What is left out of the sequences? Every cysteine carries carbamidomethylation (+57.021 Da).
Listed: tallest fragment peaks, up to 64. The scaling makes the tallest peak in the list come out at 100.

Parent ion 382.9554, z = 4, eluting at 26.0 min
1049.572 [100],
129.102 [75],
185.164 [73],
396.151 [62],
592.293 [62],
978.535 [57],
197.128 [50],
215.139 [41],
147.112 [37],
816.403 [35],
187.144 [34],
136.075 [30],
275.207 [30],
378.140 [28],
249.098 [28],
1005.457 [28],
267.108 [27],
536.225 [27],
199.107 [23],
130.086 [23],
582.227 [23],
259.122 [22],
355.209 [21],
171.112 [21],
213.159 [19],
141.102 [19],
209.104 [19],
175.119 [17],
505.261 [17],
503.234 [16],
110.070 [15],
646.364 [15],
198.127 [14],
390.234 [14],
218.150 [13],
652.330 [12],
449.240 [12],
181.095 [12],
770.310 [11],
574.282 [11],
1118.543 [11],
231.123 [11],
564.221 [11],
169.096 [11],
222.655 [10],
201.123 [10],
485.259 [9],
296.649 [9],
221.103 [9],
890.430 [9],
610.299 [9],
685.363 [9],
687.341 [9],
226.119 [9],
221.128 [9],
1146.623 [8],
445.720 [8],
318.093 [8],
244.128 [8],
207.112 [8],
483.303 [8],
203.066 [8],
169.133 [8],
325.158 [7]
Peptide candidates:
1) VLPTLDDEYKHAK - 99%
Molecular formula: C69H109N17O22 | Intensity explained: 30% | Bonds covered: 10 of 12 | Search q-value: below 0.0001 | Protein: beta-galactosidase (SMACR_06980, A0A8S8ZLJ7) | Location: 230-242 | Taxon: Sordaria macrospora | Measured neutral mass: 1527.792 Da | Order not shown by the fragments: V1-L2, D7-E8
Explained peaks: 110.07 imm(H), 129.10 y1-H2O, 130.09 y1-NH3, 136.08 imm(Y), 147.11 y1, 185.16 a2, 201.12 y2-NH3, 213.16 b2, 218.15 y2, 355.21 y3, 445.72 y7++, 483.30 y4, 503.23 y8++, 610.30 y10++, 646.36 y5, 890.43 y7, 1005.46 y8, 1118.54 y9
Likely also present: EHEWIELSDDKK, charge 4, m/z 382.94; its peaks: 267.11 b2, 275.21 y2, 390.23 y3, 396.15 b3, 505.26 y4, 582.23 b4, 592.29 y5

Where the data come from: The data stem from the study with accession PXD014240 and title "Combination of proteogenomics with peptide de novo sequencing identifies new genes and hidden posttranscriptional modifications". The origin of the sample is Sordaria macrospora. Conditions of this sample: strain: R19027 (wild type); genotype: wild type; genome: PRJNA391581; material: mycelium; time: 7 days; medium: BMM liquid medium; method: trypsin digestion, pH 8. Proteins were proteolysed with trypsin.